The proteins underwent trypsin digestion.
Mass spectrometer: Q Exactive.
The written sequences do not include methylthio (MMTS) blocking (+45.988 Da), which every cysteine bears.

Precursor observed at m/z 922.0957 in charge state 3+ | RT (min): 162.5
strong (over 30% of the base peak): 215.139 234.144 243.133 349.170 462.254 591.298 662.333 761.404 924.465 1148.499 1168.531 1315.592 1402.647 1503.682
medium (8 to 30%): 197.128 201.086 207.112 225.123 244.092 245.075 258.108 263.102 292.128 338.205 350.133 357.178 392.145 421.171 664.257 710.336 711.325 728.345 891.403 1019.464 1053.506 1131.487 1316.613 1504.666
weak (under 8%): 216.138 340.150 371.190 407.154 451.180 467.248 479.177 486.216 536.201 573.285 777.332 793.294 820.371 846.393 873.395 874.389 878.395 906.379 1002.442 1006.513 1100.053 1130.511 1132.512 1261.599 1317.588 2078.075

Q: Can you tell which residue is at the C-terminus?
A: The residue is lysine (K).

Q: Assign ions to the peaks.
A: 234.144 y2, 349.170 y3, 462.254 y4, 591.298 y5, 662.333 y6, 761.404 y7, 924.465 y8, 1053.506 y9, 1168.531 y10, 1315.592 y11, 1402.647 y12, 1503.682 y13, 873.395 y15^2, 243.133 b2, 728.345 b6, 891.403 b7, 1019.464 b8, 1148.499 b9, 1261.599 b10, 573.285 y5-H2O, 225.123 b2-H2O, 338.205 b3-H2O, 467.248 b4-H2O, 710.336 b6-H2O, 711.325 b6-NH3, 874.389 b7-NH3, 1002.442 b8-NH3, 1131.487 b9-NH3, 215.139 a2, 201.086 internal AE, 244.092 internal EN, 245.075 internal DE, 258.108 internal QE, 263.102 internal FD, 292.128 internal YQ, 350.133 internal SFD, 357.178 internal LEN, 371.190 internal QEL, 392.145 internal FDE, 407.154 internal NEY, 421.171 internal EYQ, 451.180 internal TSFD, 479.177 internal SFDE, 486.216 internal LENE

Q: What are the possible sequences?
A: EILENEYQELTSFDEYVAELDSK, probability 0.99

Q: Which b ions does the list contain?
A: b2, b6, b7, b8, b9 and b10.

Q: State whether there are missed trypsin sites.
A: It has none.

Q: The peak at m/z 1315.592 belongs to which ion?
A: m/z 1315.592, ion y11, the last 11 residues (FDEYVAELDSK), charge 1+.